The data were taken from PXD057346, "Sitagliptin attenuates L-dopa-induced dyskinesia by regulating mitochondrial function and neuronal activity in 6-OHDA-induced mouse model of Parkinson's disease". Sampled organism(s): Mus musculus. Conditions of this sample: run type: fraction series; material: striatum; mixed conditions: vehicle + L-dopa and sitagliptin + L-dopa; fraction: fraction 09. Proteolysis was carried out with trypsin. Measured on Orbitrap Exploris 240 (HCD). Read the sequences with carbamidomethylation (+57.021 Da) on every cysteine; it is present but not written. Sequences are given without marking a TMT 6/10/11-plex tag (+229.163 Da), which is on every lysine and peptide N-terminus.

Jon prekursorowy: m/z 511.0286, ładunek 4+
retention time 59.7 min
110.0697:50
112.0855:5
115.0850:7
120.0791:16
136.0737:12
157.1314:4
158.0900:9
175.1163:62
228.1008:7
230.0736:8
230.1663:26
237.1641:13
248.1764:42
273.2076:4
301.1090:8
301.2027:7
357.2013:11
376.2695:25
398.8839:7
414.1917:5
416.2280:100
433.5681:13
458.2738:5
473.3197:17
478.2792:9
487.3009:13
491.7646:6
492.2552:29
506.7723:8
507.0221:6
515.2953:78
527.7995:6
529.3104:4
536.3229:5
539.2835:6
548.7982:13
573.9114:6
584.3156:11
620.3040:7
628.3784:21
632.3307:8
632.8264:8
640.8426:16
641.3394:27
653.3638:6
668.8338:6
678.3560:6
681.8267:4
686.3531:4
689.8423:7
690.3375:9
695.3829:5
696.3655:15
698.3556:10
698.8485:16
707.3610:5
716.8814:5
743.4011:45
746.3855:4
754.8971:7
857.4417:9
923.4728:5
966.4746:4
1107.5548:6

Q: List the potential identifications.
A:
* ADVLDNALMRPGRLDR: 0.99

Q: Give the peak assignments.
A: imm R-NH3 (112.0855); y1-NH3 (158.0900); y1 (175.1163); internal DN (230.0736); tag ion (230.1663); a1 (273.2076); internal DNA (301.1090); b1 (301.2027); y6 2+ (357.2013); internal LDNA (414.1917); b2 (416.2280); y11 3+ (433.5681); a3 (487.3009); y8-H2O 2+ (491.7646); y8-NH3 2+ (492.2552); p-NH3 4+ (506.7723); p-NH3 4+ isotope (507.0221); b3 (515.2953); internal PGRLD (539.2835); y9-NH3 2+ (548.7982); y10-NH3 2+ (584.3156); b4 (628.3784); y11-H2O 2+ (640.8426); y11-NH3 2+ (641.3394); y6-H2O (695.3829); y6-NH3 (696.3655); y12-H2O 2+ (698.3556); y12-NH3 2+ (698.8485); y12 2+ (707.3610); b5 (743.4011); y13-H2O 2+ (754.8971); b6 (857.4417)

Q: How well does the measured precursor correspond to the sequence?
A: Theoretical m/z 511.0348; mass error -12.2 ppm.